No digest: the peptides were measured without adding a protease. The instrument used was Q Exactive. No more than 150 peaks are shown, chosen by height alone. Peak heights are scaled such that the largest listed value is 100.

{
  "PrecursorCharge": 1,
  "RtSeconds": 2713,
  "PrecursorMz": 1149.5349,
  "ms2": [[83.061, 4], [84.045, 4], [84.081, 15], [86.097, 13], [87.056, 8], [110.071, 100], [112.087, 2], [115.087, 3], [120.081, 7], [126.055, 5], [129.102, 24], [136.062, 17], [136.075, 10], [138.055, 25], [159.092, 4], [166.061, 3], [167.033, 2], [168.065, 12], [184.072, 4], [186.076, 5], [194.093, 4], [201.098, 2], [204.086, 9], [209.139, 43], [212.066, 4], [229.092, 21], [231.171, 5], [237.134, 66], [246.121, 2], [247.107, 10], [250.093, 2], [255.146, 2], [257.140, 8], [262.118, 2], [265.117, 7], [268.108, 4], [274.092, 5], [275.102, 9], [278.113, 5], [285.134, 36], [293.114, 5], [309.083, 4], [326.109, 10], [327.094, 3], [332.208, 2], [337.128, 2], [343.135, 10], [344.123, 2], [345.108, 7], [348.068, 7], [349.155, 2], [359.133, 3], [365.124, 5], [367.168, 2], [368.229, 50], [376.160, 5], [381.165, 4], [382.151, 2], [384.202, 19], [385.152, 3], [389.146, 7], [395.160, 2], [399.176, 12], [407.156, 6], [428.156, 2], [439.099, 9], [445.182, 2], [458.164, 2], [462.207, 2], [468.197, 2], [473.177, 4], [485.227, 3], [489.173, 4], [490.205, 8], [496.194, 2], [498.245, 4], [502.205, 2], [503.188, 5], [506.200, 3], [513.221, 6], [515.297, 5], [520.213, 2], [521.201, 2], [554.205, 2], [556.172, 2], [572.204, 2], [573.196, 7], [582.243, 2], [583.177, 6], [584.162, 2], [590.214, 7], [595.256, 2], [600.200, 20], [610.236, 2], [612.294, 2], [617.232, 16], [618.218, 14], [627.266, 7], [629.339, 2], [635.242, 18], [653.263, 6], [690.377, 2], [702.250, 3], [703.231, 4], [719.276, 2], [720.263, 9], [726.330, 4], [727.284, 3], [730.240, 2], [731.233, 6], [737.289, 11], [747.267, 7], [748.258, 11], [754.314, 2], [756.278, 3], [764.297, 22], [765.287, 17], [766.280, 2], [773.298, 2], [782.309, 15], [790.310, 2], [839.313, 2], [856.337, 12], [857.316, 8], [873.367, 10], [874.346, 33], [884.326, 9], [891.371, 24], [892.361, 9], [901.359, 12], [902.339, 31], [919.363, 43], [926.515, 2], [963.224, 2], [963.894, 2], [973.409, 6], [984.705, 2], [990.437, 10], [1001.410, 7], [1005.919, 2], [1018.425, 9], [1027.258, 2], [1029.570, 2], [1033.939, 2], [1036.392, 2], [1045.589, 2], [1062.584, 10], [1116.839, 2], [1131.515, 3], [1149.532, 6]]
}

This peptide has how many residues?
9 amino acid residues.

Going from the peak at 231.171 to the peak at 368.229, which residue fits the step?
That is a gap of 137.058, so it matches histidine (H) (residue mass 137.059).

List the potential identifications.
  EYNNNFHVL - 99%

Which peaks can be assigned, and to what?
{"231.171": "y2", "368.229": "y3", "515.297": "y4", "629.339": "y5", "293.114": "b2", "407.156": "b3", "521.201": "b4", "635.242": "b5", "782.309": "b6", "919.363": "b7", "503.188": "b4-H2O", "617.232": "b5-H2O", "618.218": "b5-NH3", "764.297": "b6-H2O", "765.287": "b6-NH3", "901.359": "b7-H2O", "902.339": "b7-NH3", "1001.410": "b8-NH3", "265.117": "a2", "754.314": "a6", "891.371": "a7", "1131.515": "precursor-H2O", "1149.532": "precursor", "343.135": "int NNN", "376.160": "int NNF", "384.202": "int FHV", "399.176": "int NFH", "490.205": "int NNNF", "498.245": "int NFHV", "506.200": "int YNNN", "513.221": "int NNFH", "84.045": "imm(E-H2O)", "86.097": "imm(L/I)", "87.056": "imm(N)", "110.071": "imm(H)", "120.081": "imm(F)", "136.075": "imm(Y)"}

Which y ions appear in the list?
y2, y3, y4 and y5.

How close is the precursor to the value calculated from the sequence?
Against the calculated m/z of 1149.5323, the error is +2.2 ppm.

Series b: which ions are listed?
b2, b3, b4, b5, b6 and b7.

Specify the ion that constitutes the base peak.
m/z 110.071 = imm(H); the immonium ion of histidine.